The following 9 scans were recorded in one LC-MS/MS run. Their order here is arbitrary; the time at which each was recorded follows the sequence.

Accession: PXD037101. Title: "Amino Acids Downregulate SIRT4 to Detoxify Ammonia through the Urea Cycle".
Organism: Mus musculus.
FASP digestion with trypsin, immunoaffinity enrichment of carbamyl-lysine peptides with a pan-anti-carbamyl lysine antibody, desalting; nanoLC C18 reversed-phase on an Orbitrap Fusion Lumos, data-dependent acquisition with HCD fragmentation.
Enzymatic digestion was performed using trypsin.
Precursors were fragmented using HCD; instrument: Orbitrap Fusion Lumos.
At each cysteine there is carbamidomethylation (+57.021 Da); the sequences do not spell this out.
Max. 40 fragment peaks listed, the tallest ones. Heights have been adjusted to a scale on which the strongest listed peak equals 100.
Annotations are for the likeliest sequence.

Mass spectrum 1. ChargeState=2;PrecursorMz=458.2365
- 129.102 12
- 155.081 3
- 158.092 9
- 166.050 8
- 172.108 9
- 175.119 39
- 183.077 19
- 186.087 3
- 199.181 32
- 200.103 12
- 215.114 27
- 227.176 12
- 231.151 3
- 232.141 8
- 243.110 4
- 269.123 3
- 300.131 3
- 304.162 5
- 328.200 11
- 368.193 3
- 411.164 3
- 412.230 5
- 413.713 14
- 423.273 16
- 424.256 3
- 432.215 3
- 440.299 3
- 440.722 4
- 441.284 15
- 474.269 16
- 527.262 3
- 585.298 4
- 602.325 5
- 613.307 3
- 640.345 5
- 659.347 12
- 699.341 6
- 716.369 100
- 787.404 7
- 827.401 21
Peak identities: 175.119 -> y1 +R; 304.162 -> y2 +E; 474.269 -> y4 +GL; 602.325 -> y5 +Q; 659.347 -> y6 +G; 716.369 -> y7 +G; 200.103 -> b2 +AQ; 158.092 -> y1-NH3; 585.298 -> y5-NH3; 699.341 -> y7-NH3; 827.401 -> y8-NH3; 413.713 -> y8-H2O++; 183.077 -> b2-NH3; 172.108 -> a2; 186.087 -> internal QG; 243.110 -> internal QGG; 300.131 -> internal GGQG
Putative IDs:
* AQGGQGLER	99%
Retention time: 13.3 min

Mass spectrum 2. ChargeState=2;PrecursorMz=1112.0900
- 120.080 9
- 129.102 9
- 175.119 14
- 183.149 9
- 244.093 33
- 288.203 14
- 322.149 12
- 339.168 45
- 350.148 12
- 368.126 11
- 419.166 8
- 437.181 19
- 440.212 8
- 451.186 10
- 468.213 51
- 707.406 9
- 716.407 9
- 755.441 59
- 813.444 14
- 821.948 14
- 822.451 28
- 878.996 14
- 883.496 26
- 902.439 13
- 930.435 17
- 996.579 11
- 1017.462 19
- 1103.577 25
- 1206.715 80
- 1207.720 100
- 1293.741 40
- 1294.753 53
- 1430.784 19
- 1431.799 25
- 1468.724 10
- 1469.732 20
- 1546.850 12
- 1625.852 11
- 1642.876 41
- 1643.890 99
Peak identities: 175.119 -> y1 +R; 288.203 -> y2 +L; 755.441 -> y7; 883.496 -> y8 +Q; 996.579 -> y9 +L; 1206.715 -> y11 +PL; 1293.741 -> y12 +S; 1430.784 -> y13 +H; 1642.876 -> y15 +PD; 821.948 -> y15++; 339.168 -> b3 +[-17.0265]-QLN; 468.213 -> b4 +E; 930.435 -> b8; 1017.462 -> b9 +S; 1468.724 -> b13; 707.406 -> y13-NH3++; 1625.852 -> y15-NH3; 813.444 -> y15-NH3++; 451.186 -> b4-NH3; 440.212 -> a4; 902.439 -> a8; 1103.577 -> precursor-NH3++; 244.093 -> internal NE; 322.149 -> internal HSP; 350.148 -> internal PDH; 1207.720 -> y11 iso1; 1294.753 -> y12 iso1; 1431.799 -> y13 iso1
Putative IDs:
* [-17.0265]-QLNELPDHSPLLQPGLAELR	99%
Retention time: 52.9 min

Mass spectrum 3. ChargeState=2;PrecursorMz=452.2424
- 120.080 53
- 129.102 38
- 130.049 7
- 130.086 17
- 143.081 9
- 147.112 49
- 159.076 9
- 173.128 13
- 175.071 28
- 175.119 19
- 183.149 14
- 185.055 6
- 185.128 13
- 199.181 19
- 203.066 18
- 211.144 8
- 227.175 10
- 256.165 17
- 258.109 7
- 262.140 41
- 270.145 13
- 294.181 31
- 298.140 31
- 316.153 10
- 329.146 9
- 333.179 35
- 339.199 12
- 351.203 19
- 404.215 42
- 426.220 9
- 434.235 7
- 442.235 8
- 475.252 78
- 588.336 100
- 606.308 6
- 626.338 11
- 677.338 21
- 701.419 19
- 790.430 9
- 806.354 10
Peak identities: 147.112 -> y1 +K; 262.140 -> y2 +D; 333.179 -> y3 +A; 404.215 -> y4 +A; 475.252 -> y5 +A; 588.336 -> y6 +L; 701.419 -> y7 +I; 203.066 -> b2 +DS; 316.153 -> b3 +I; 129.102 -> y1-H2O; 130.086 -> y1-NH3; 185.055 -> b2-H2O; 298.140 -> b3-H2O; 175.071 -> a2; 143.081 -> internal AA; 185.128 -> internal LA; 199.181 -> internal IL-CO; 227.175 -> internal IL; 256.165 -> internal LAA; 258.109 -> internal AAD; 329.146 -> internal AAAD
Putative IDs:
* DSILAAADK	99%
Retention time: 28.1 min

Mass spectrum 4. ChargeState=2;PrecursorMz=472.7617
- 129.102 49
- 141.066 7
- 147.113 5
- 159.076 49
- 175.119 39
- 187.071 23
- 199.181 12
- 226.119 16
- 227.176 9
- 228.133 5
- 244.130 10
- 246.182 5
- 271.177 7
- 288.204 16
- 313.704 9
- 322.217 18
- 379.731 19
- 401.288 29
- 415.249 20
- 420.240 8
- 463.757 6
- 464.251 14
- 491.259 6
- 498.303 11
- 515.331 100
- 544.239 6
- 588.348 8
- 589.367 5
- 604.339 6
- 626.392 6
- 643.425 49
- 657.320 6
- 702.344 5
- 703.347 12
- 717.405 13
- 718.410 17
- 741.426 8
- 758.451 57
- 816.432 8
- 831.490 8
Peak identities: 175.119 -> y1 +R; 288.204 -> y2 +I; 401.288 -> y3 +I; 515.331 -> y4 +N; 643.425 -> y5 +K; 322.217 -> y5++; 758.451 -> y6 +D; 379.731 -> y6++; 415.249 -> y7++ +A; 187.071 -> b2 +DA; 544.239 -> b5 +DKN; 657.320 -> b6 +I; 271.177 -> y2-NH3; 498.303 -> y4-NH3; 313.704 -> y5-NH3++; 741.426 -> y6-NH3; 159.076 -> a2; 463.757 -> precursor-H2O++; 464.251 -> precursor-NH3++; 199.181 -> internal II-CO; 227.176 -> internal II; 228.133 -> internal NI; 244.130 -> internal DK
Putative IDs:
* DADKNIIR	99%
Retention time: 17.0 min

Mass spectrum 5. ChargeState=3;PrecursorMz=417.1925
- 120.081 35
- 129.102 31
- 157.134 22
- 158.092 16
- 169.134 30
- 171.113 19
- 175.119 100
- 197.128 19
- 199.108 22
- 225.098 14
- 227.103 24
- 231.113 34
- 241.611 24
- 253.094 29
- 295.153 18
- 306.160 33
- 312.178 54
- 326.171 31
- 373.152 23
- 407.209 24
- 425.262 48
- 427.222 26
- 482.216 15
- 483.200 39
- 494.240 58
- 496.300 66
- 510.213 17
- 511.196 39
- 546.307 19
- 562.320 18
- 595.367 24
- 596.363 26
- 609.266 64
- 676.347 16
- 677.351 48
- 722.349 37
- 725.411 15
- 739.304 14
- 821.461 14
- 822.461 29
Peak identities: 175.119 -> y1 +R; 306.160 -> y2 +M; 407.209 -> y3 +T; 494.240 -> y4 +S; 609.266 -> y5 +D; 722.349 -> y6 +L; 158.092 -> y1-NH3; 373.152 -> b3-H2O; 510.213 -> b4-H2O; 511.196 -> b4-NH3; 739.304 -> b6-NH3; 120.081 -> immonium F
Putative IDs:
* QFDHLDSTMR	99%
Retention time: 25.3 min

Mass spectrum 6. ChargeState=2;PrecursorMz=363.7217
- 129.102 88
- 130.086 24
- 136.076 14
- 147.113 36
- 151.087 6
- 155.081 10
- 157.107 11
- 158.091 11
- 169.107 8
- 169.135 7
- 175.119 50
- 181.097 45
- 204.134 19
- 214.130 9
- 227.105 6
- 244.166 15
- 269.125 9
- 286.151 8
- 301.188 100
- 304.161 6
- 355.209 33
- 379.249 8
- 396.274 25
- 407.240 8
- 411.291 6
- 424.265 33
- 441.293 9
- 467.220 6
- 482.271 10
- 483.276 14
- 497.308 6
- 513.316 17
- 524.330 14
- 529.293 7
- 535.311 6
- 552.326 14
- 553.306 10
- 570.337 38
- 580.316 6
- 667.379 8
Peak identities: 175.119 -> y1 +R; 513.316 -> y5; 570.337 -> y6 +G; 214.130 -> b2 +RG; 424.265 -> b4 +PL; 552.326 -> b6 +AG; 157.107 -> y1-H2O; 158.091 -> y1-NH3; 286.151 -> y3-NH3; 553.306 -> y6-NH3; 407.240 -> b4-NH3; 396.274 -> a4; 524.330 -> a6; 355.209 -> precursor-NH3++
Putative IDs:
* RGPLAGR	95%
Retention time: 1.5 min

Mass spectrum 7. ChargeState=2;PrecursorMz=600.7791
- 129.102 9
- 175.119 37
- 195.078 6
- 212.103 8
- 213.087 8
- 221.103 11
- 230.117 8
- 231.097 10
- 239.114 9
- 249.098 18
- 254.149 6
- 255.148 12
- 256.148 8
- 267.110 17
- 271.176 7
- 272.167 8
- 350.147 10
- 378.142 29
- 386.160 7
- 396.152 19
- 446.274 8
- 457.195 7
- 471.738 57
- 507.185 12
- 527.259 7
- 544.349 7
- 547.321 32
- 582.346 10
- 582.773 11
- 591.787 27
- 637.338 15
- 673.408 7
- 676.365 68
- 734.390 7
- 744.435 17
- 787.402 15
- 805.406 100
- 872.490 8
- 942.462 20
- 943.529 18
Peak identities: 175.119 -> y1 +R; 446.274 -> y4 +SAI; 547.321 -> y5 +T; 676.365 -> y6 +E; 805.406 -> y7 +E; 942.462 -> y8 +H; 471.738 -> y8++; 396.152 -> b3 +EEH; 378.142 -> b6++ +EET; 271.176 -> y2-NH3; 787.402 -> y7-H2O; 527.259 -> y9-H2O++; 507.185 -> b4-H2O; 231.097 -> a2; 239.114 -> internal EH-CO; 249.098 -> internal EH-H2O; 267.110 -> internal EH
Putative IDs:
* EEHEETSAIR	99%
Retention time: 14.8 min

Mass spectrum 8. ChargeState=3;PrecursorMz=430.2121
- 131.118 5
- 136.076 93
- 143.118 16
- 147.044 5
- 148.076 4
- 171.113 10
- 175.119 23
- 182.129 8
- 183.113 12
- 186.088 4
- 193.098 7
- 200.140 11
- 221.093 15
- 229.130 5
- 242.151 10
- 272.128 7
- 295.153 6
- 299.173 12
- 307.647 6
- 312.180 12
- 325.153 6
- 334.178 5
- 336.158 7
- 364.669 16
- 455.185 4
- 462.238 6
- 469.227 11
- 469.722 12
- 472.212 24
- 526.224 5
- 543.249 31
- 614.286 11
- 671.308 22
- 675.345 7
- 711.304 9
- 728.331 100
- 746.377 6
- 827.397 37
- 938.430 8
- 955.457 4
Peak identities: 175.119 -> y1 +R; 312.180 -> y2 +H; 472.212 -> y3 +C; 543.249 -> y4 +A; 272.128 -> y4++; 614.286 -> y5 +A; 307.647 -> y5++; 671.308 -> y6 +G; 336.158 -> y6++; 728.331 -> y7 +G; 364.669 -> y7++; 827.397 -> y8 +V; 955.457 -> y9 +Q; 221.093 -> b2 +YG; 334.178 -> b3 +L; 462.238 -> b4 +Q; 675.345 -> b7 +VGG; 295.153 -> y2-NH3; 455.185 -> y3-NH3; 526.224 -> y4-NH3; 711.304 -> y7-NH3; 938.430 -> y9-NH3; 469.722 -> y9-NH3++; 193.098 -> a2; 143.118 -> internal GL-CO; 171.113 -> internal GL; 186.088 -> internal GGA; 242.151 -> internal LQ; 299.173 -> internal GLQ; 136.076 -> immonium Y
Putative IDs:
* YGLQVGGAACHR	99%
Retention time: 22.6 min

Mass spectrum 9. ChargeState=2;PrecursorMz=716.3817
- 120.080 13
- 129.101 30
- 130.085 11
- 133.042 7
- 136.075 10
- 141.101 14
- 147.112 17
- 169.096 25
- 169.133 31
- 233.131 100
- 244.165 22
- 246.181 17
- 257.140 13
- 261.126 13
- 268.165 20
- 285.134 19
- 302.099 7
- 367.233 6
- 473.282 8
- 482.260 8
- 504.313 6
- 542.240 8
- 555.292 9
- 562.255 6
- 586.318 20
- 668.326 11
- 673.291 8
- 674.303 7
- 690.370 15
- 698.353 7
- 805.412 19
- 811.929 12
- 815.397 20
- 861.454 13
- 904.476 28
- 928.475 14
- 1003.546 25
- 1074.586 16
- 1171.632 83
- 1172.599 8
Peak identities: 147.112 -> y1 +K; 244.165 -> y2 +P; 504.313 -> y4 +FL; 690.370 -> y6 +GE; 805.412 -> y7 +D; 904.476 -> y8 +V; 1003.546 -> y9 +V; 1074.586 -> y10 +A; 1171.632 -> y11 +P; 586.318 -> y11++; 261.126 -> b2 +M[+15.9949]I; 129.101 -> y1-H2O; 130.085 -> y1-NH3; 233.131 -> a2; 141.101 -> internal PA-CO; 169.096 -> internal PA; 268.165 -> internal PAV; 302.099 -> internal DGE; 367.233 -> internal PAVV; 482.260 -> internal PAVVD; 120.080 -> immonium F
Putative IDs:
* M[+15.9949]IPAVVDGEFLPK	99%
Retention time: 44.5 min